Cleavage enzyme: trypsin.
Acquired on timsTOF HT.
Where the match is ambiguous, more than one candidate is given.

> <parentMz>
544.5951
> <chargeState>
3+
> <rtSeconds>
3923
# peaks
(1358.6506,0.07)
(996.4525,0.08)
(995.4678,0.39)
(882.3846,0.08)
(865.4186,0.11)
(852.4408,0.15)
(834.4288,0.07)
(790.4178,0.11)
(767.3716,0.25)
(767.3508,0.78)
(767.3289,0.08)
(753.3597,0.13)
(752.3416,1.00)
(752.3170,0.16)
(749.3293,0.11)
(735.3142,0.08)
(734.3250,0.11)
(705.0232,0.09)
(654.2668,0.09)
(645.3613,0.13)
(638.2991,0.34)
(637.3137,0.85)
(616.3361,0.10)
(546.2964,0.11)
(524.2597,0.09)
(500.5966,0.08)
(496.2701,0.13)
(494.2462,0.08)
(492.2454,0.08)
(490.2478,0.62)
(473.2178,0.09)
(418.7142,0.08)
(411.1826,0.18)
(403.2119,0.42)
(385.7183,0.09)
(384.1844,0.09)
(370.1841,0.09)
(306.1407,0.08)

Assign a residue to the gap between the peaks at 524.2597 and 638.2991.
The distance between the peaks is 114.0394, which fits the residue mass of asparagine (N), 114.0429.

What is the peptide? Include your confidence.
LC[Carbamidomethyl]HLNELDFSPMR [very high]

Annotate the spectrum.
384.1844 (b6^2+) | 403.2119 (y3) | 411.1826 (b3) | 473.2178 (y4-NH3) | 490.2478 (y4) | 496.2701 (a4) | 524.2597 (b4) | 637.3137 (y5) | 638.2991 (b5) | 734.3250 (y6-H2O) | 735.3142 (y6-NH3) | 749.3293 (b6-H2O) | 752.3416 (y6) | 767.3508 (b6) | 865.4186 (y7) | 995.4678 (b8) | 1358.6506 (y11)

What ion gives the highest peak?
m/z 752.3416: y6, the last 6 residues (DFSPMR), charge 1+.

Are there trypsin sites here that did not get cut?
No.

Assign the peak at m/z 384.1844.
The peak at m/z 384.1844 is b6^2+: the first 6 residues (LCHLNE), charge 2+.

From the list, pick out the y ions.
y3, y4, y5, y6, y7 and y11.